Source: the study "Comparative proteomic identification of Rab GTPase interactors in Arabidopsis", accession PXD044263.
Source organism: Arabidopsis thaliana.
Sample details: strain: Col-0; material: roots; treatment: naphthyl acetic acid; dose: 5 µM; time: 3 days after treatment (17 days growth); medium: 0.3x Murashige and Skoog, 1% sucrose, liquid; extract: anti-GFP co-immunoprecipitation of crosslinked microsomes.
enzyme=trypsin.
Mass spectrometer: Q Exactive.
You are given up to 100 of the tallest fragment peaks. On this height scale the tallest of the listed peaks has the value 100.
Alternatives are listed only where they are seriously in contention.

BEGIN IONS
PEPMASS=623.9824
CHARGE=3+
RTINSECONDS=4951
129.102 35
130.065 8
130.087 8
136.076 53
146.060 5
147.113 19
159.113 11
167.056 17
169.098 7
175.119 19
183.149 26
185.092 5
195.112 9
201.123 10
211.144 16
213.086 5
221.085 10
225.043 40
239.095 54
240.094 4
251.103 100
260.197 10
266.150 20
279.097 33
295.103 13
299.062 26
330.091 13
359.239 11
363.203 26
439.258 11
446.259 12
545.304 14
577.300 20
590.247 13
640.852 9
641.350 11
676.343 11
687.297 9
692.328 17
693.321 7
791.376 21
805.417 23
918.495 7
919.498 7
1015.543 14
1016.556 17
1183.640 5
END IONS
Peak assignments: 147.113 y1, 260.197 y2, 446.259 y4, 577.300 y5, 692.328 y6, 805.417 y7, 918.495 y8, 1015.543 y9, 1183.640 y11, 640.852 y12++, 279.097 b2, 590.247 b5, 687.297 b6, 129.102 y1-H2O, 130.087 y1-NH3, 251.103 a2, 169.098 PA internal, 183.149 PL-CO internal, 185.092 DP-CO internal, 195.112 PP internal, 211.144 PL internal, 213.086 DP internal, 266.150 PPA internal, 363.203 PPPA internal, 439.258 PLLD internal, 136.076 imm. Y, 641.350 y12++ isotope, 919.498 y8 isotope
Best match: DYVDPPPAPLLDMGELK
Est. probability: 0.99
Modified residues: none | Chemical formula: C85H132N18O27S | Cleavages seen: 11 of 16 | Protein match: Aquaporin PIP2-7 (PIP2-7, P93004) | Location: 16-32 | Taxon: Arabidopsis thaliana | Observed mass: 1868.925 Da | Order taken from the database: D1-Y2, V3-P5, P7-A8, G14-E15